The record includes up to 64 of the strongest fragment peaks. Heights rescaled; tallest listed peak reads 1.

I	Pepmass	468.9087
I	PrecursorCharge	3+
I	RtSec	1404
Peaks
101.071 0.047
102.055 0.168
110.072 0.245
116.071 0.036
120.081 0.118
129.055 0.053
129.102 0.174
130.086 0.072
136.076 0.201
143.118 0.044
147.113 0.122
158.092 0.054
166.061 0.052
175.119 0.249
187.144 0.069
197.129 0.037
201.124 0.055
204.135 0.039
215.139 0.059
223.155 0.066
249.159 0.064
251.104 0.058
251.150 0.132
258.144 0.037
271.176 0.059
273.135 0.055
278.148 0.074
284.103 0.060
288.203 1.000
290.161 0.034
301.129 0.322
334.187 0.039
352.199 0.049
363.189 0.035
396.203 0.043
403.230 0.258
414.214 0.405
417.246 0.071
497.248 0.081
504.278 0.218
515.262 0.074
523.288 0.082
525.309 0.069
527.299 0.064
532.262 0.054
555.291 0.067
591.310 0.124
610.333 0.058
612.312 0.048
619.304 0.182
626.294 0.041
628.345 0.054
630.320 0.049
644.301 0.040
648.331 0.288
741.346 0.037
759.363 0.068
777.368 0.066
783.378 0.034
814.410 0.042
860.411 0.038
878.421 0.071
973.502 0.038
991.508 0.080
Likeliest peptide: IYHLTEGSTDLR
Posterior probability: 99%
Other possibilities: none close
Calculated monoisotopic mass: 1403.7045 Da | Precursor mass error: -0.2 ppm | Intensity explained: 72% | Protein: Apolipoprotein M (APOM, O95445) | Location: 101-112 | Taxon: Homo sapiens | Observed mass: 1403.704 Da | Order not shown by the fragments: I1-H3
Assignments:
102.055  imm. E
110.072  imm. H
136.076  imm. Y
158.092  y1-NH3
175.119  y1
187.144  internal LT-CO
197.129  internal LT-H2O
215.139  internal LT
223.155  internal HL-CO
249.159  a2
251.150  internal HL
271.176  y2-NH3
273.135  internal YH-CO
288.203  y2
301.129  internal YH
334.187  internal HLT-H2O
352.199  internal HLT
396.203  b3-H2O
403.230  y3
414.214  b3
504.278  y4
515.262  internal YHLT
527.299  b4
591.310  y5
610.333  b5-H2O
628.345  b5
630.320  y6-H2O
648.331  y6
759.363  y7-H2O
777.368  y7
814.410  b7
860.411  y8-H2O
878.421  y8
973.502  y9-H2O
991.508  y9

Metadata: Organism(s): Homo sapiens. Sample conditions: material: high density lipoprotein (HDL) particles; clinical group: chronic heart failure, NYHA class IIIb; fraction: SCX salt step 50 mM; method: 2D SCX/RP LC-MS/MS, Q Exactive. Fragmented using HCD.